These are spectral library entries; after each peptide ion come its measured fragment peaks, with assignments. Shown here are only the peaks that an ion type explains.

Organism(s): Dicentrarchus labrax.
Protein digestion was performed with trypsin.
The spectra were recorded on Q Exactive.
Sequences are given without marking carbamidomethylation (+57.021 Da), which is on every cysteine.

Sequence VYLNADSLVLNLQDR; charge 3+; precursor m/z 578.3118
[136.08 61] "imm(Y)"
[158.09 10] "y1-NH3"
[159.08 14] "internal AD-CO"
[175.12 60] "y1"
[186.09 15] "internal NA"
[187.07 12] "internal AD"
[200.14 9] "internal LN-CO"
[228.13 28] "internal LN"
[235.14 36] "a2"
[242.15 11] "internal LQ"
[263.14 18] "b2"
[290.15 12] "y2"
[391.20 7] "internal YLN"
[401.18 12] "y3-NH3"
[414.20 9] "internal LNAD"
[418.20 29] "y3"
[531.29 41] "y4"
[561.30 7] "b5"
[628.30 22] "y5-NH3"
[645.33 98] "y5"
[741.39 13] "y6-NH3"
[746.34 8] "b7-NH3"
[758.42 100] "y6"
[763.36 9] "b7"
[857.48 35] "y7"
[876.44 10] "b8"
Conf.: 99%

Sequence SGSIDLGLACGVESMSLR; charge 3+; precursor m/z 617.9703
[129.10 19] "internal GV-CO"
[133.04 14] "imm(C(cam))"
[143.12 6] "internal LG-CO"
[145.06 10] "b2"
[157.10 8] "internal GV"
[158.09 5] "y1-NH3"
[171.11 8] "internal LG"
[173.13 18] "internal SI-CO"
[175.12 27] "y1"
[183.11 9] "internal SI-H2O"
[185.13 7] "internal LA"
[201.12 18] "internal SI"
[218.06 8] "internal CG"
[229.12 16] "internal ID"
[232.07 7] "internal AC"
[232.09 11] "b3"
[271.18 6] "y2-NH3"
[286.14 12] "internal DLG"
[288.20 14] "y2"
[317.13 13] "internal CGV"
[358.21 6] "y3-NH3"
[375.24 29] "y3"
[442.19 11] "b5-H2O"
[460.20 7] "b5"
[506.28 19] "y4"
[593.31 58] "y5"
[612.30 11] "prec-NH3+++"
[630.31 10] "b7"
[704.34 18] "y6-H2O"
[722.35 100] "y6"
[725.38 14] "b8-H2O"
[821.41 19] "y7"
[860.43 7] "y8-H2O"
[878.44 52] "y8"
[1038.47 14] "y9"
[1109.50 9] "y10"
[1110.51 10] "y10 M+1"
Conf.: 99%

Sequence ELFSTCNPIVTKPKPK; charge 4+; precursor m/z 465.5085
[129.10 100] "y1-H2O"
[130.09 11] "y1-NH3"
[133.04 24] "imm(C(cam))"
[147.11 15] "y1"
[215.14 57] "a2"
[225.12 17] "b2-H2O"
[226.15 36] "y2-H2O"
[243.13 16] "b2"
[244.17 74] "y2"
[310.21 11] "internal PIV"
[372.19 6] "b3-H2O"
[469.31 40] "y4"
[504.33 23] "y9++"
[641.37 7] "y11++"
[698.46 16] "y6"
[797.52 35] "y7"
[1007.66 14] "y9"
Conf.: 99%

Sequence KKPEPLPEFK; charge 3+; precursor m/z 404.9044
[84.05 19] "imm(E-H2O)"
[84.08 100] "imm(K-NH3)"
[86.10 79] "imm(L/I)"
[102.06 9] "imm(E)"
[120.08 23] "imm(F)"
[129.10 72] "b2++"
[130.09 23] "y1-NH3"
[147.11 28] "y1"
[260.64 17] "y4++"
[276.17 12] "y2-H2O"
[282.16 26] "b5-NH3++"
[290.68 22] "b5++"
[294.18 78] "y2"
[324.16 10] "internal PEP"
[354.25 7] "b3"
[374.17 17] "internal PEF"
[423.23 12] "y3"
[483.29 16] "b4"
[520.28 100] "y4"
[580.35 7] "b5"
[633.36 7] "y5"
Conf.: 99%